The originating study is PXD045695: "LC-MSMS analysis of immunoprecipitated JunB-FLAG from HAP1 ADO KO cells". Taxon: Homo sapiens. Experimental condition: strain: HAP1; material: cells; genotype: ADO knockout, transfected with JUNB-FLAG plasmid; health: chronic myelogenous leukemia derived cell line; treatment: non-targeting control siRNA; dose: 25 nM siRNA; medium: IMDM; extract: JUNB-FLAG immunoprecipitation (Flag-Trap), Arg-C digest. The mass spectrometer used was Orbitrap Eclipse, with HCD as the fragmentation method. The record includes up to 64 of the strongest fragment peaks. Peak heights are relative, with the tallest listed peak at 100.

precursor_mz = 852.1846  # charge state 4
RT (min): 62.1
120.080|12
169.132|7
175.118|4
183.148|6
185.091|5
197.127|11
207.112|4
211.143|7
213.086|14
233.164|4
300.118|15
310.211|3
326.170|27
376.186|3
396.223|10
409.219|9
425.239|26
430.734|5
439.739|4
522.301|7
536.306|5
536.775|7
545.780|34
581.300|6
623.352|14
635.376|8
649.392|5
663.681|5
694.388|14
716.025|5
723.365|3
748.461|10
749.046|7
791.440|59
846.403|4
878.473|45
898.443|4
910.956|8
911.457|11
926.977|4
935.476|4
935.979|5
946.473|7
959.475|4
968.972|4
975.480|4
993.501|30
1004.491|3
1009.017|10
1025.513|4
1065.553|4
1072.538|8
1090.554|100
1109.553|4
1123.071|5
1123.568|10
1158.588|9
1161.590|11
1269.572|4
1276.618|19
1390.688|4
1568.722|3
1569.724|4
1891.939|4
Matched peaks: y1+ (175.118); y3+ (409.219); y5+ (623.352); y6+ (694.388); y7+ (791.440); y7++ (396.223); y8+ (878.473); y8++ (439.739); y9+ (993.501); y10+ (1090.554); y10++ (545.780); y11+ (1161.590); y11++ (581.300); y12+ (1276.618); b2+ (197.127); b3+ (310.211); b4+ (425.239); b6+ (635.376); b7+ (748.461); b17++ (935.476); b18++ (1009.017); b19++ (1065.553); b20++ (1123.071); b20+++ (749.046); b21++ (1158.588); y8-H2O++ (430.734); y9-H2O+ (975.480); y10-H2O+ (1072.538); y10-H2O++ (536.775); a2+ (169.132); internal PL-CO (183.148); internal SP (185.091); internal PL (211.143); internal DP (213.086); internal PDS (300.118); internal PLD (326.170); internal FID (376.186); internal PLDPL (536.306); internal PLDPLI (649.392); immonium F (120.080); b17++ iso1 (935.979); b20++ iso1 (1123.568)
ID: VPLDPLIGKNC[Carbamidomethyl]DKGQSFFIDAPDSPATLAYR, 99%
Mods: carbamidomethylation on C11 | Calculated monoisotopic mass: 3404.7075 Da | Backbone bonds with an ion: 17 of 30 | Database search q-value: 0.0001 | Source protein: Cytosolic Fe-S cluster assembly factor NUBP1 (NUBP1, P53384) | Organism: Homo sapiens | Measured neutral mass: 3404.709 Da | Residues the ladder does not order: V1-P2, P5-L6, G8-F17, T27-L28, A29-Y30